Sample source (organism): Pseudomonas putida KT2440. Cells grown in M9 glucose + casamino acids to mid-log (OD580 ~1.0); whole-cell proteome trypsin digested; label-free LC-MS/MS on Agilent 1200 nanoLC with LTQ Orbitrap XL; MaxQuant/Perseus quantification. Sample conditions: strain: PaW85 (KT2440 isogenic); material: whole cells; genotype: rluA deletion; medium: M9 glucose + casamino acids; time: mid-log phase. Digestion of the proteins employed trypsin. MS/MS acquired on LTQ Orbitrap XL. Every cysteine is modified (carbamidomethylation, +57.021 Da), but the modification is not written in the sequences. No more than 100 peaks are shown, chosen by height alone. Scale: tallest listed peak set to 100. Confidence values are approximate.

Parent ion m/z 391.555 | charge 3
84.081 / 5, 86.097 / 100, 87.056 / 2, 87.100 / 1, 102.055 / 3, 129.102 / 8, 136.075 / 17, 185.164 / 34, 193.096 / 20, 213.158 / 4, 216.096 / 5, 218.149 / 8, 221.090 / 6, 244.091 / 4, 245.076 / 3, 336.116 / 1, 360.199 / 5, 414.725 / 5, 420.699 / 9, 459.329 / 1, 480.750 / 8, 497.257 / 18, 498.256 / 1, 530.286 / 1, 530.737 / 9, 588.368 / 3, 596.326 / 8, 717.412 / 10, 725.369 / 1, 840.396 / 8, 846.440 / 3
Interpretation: LVNEEELKAK (confidence 99%)
PTMs: none
Chemical formula: C51H89N13O18
Calculated monoisotopic mass: 1171.6449 Da
Bonds covered: 6 of 9
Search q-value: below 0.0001
Protein: ATP-dependent protease ATPase subunit HslU (hslU, Q88D27)
Protein positions: 233-242
Protein's organism: Pseudomonas putida
Order not fixed by the main ion series: N3-E4, L7-K8, A9-K10
Annotated peaks: 84.081 [imm. K-NH3], 86.097 [imm. L/I], 87.056 [imm. N], 87.100 [imm. L/I 13C], 102.055 [imm. E], 129.102 [y1-H2O], 185.164 [a2], 213.158 [b2], 216.096 [int. NE-CO], 218.149 [y2], 244.091 [int. NE], 414.725 [y7-H2O++], 459.329 [y4], 480.750 [y8++], 530.286 [y9++], 588.368 [y5], 717.412 [y6]
Apparently also in the isolation window: LGYDEVHNAR, 3+, precursor 391.86. Ions: 360.199 [y3], 497.257 [y4], 596.326 [y5], 725.369 [y6], 840.396 [y7]